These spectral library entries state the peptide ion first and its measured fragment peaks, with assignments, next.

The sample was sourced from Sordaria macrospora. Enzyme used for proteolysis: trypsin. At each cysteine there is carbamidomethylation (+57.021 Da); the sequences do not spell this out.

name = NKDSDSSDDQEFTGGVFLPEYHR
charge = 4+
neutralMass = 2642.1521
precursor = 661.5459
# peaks
203.07[25] <internal DS> / 209.09[32] /
214.12[25] <internal GGV> / 216.10[39] <internal TGG> /
221.13[20] <internal FT-CO> / 226.12[38] <b(2)-NH3> /
231.06[18] <internal DD> / 231.11[16] <internal FT-H2O> /
233.17[16] / 243.15[32] <b(2)> /
244.09[29] <internal DQ> / 249.12[31] <internal FT> /
287.17[41] / 304.16[17] <internal GVF> /
312.18[22] <y(2)> / 315.17[27] <internal TGGV> /
318.09[22] <internal DSD> / 358.17[18] <b(3)> /
405.12[26] <internal DSDS> / 434.24[25] /
444.22[21] / 445.20[14] <b(4)> /
462.23[29] / 475.24[98] <y(3)> /
560.23[49] <b(5)> / 604.28[28] <y(4)> /
647.26[25] <b(6)> / 684.31[20] <y(5)-NH3> /
701.34[999] <y(5)> / 716.28[16] <b(7)-H2O> /
814.42[163] <y(6)> / 849.32[72] <b(8)> /
961.49[335] <y(7)> / 964.34[72] <b(9)> /
1060.55[17] <y(8)> / 1092.40[25] <b(10)> /
1117.58[29] <y(9)> / 1174.61[96] <y(10)> /
1221.45[26] <b(11)> / 1422.71[21] <y(12)>
END
P(correct): 99%

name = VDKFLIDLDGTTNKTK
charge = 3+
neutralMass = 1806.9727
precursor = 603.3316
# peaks
129.10[809] <y(1)-H2O> / 147.11[111] <y(1)> /
169.10[91] / 187.11[107] <a(2)> /
199.18[90] / 201.12[196] <internal ID-CO> /
215.10[118] <b(2)> / 226.12[226] /
229.12[210] <internal ID> / 233.16[162] <internal FL-CO> /
244.13[211] <internal DK> / 248.16[123] <y(2)> /
261.16[229] <internal FL> / 301.83[95] /
342.20[84] <internal LID> / 490.27[365] <b(4)> /
504.28[124] <internal DKFL> / 591.35[420] <y(5)> /
617.37[169] / 660.37[108] /
685.39[123] / 692.39[109] <y(6)> /
716.44[135] <b(6)> / 718.36[132] /
732.40[339] <y(7)-NH3> / 733.90[142] /
749.42[999] <y(7)> / 766.41[94] /
797.95[106] / 831.46[467] <b(7)> /
846.44[249] / 847.43[177] /
855.46[110] / 864.44[989] <y(8)> /
960.50[143] <y(9)-NH3> / 977.53[526] <y(9)> /
1008.52[112] / 1074.52[125] /
1092.55[472] <y(10)> / 1205.64[185] <y(11)>
END
P(correct): 99%

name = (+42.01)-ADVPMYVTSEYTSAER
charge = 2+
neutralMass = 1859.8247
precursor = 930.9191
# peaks
136.08[136] <Y immonium> / 153.10[88] /
175.12[88] <y(1)> / 187.11[58] /
201.10[125] / 203.12[49] /
229.08[80] <b(2)> / 229.10[202] /
300.15[174] <a(3)> / 328.15[203] <b(3)> /
353.15[80] / 358.21[85] /
375.20[43] <y(3)> / 392.16[337] <internal PMY> /
425.20[96] <b(4)> / 462.23[89] <y(4)> /
491.23[129] <internal VPMY> / 556.24[51] <b(5)> /
557.12[44] / 563.27[97] <y(5)> /
592.28[51] <internal PMYVT> / 628.16[69] /
726.34[157] <y(6)> / 767.85[61] /
838.29[105] / 855.39[103] <y(7)> /
858.26[53] / 942.41[213] <y(8)> /
1043.46[487] <y(9)> / 1068.39[65] /
1142.54[173] <y(10)> / 1143.53[278] /
1305.59[141] <y(11)> / 1306.60[346] /
1436.63[46] <y(12)> / 1437.63[88] /
1533.70[157] <y(13)> / 1534.70[999] /
1535.65[67] / 1894.89[60]
END
P(correct): 99%